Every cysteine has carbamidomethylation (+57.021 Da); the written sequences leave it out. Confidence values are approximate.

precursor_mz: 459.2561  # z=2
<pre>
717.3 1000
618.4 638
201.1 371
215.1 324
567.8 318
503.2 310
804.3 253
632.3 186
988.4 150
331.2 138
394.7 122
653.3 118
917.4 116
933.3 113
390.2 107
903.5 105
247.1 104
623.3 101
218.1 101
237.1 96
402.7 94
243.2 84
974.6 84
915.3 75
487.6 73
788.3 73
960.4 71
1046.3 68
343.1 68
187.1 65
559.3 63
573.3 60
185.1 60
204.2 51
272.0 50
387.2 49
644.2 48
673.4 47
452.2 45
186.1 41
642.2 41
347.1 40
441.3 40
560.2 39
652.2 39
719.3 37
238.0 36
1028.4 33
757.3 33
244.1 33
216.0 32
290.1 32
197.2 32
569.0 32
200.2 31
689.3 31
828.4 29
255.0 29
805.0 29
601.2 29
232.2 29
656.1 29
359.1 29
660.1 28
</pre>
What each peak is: 237.1 -> y4^2, 559.3 -> y5, 717.3 -> y7, 804.3 -> y8, 402.7 -> y8^2, 201.1 -> b2, 331.2 -> a4
Best hit: LSASSVTPR
Match confidence: 0.85
Close rivals: LSWSVTPK, 0.05
Calculated mass: 916.4978 Da; Error: -0.2 ppm; Intensity explained: 29%; Bonds covered: 4 of 8; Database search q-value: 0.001; Protein match: Agrin (Agrn, A2ASQ1); Protein positions: 1163-1171; Protein's organism: Mus musculus; Precursor neutral mass: 916.498 Da; Order not fixed by the main ion series: A3-S4, V6-R9

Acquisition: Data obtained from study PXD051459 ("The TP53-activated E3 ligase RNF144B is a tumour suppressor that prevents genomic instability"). Sampled organism(s): Mus musculus. Experimental condition: material: oncogene-expressing (E1A, HRas G12V) mouse embryonic fibroblasts; genotype: Rnf144b knockdown (shRNA); medium: DMEM with 10% FBS. Peptides were generated by digestion with trypsin. The measurements used Orbitrap Eclipse as the mass spectrometer and HCD for fragmentation. The fragment scans are low resolution (about ±0.5 m/z).